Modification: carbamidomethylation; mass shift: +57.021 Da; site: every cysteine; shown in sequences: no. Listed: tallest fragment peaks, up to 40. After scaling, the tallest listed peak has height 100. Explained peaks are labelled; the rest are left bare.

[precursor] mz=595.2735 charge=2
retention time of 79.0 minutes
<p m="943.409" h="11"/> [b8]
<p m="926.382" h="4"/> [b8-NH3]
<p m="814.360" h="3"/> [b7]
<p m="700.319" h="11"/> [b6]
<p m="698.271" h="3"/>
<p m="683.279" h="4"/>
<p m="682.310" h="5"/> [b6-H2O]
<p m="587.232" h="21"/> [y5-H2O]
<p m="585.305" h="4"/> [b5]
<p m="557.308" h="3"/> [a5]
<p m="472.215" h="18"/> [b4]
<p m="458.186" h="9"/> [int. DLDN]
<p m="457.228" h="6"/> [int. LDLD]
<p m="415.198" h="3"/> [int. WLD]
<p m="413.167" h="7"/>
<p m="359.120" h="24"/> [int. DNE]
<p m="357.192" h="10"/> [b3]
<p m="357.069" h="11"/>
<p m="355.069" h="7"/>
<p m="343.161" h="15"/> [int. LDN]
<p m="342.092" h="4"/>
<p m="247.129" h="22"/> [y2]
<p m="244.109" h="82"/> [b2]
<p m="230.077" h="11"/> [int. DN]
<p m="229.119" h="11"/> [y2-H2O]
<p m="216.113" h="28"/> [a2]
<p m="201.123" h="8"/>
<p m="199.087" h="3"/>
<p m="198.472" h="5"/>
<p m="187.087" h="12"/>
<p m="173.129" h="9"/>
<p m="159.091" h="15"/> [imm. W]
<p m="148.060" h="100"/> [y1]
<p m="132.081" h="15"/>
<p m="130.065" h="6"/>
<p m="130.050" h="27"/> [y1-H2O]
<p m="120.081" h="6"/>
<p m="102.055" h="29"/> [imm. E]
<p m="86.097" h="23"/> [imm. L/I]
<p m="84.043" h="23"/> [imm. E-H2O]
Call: GWLDLDNEVE, probability 0.99
PTMs: none; Elemental formula: C52H76N12O20; Calculated mass: 1188.5299 Da; Mass error: +2.2 ppm; Share of listed intensity explained: 84%; Bond coverage: 8 of 9; Protein's organism: Sordaria macrospora; Cleavage: one end was not made by the enzyme; Order not fixed by the main ion series: G1-W2

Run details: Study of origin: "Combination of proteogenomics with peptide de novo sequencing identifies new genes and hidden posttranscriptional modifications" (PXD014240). The sample material stems from Sordaria macrospora. Recorded for this sample: strain: R19027 (wild type); genotype: wild type; genome: PRJNA391581; material: mycelium; time: 7 days; medium: BMM liquid medium; method: trypsin digestion, pH 8. Digestion of the proteins employed trypsin.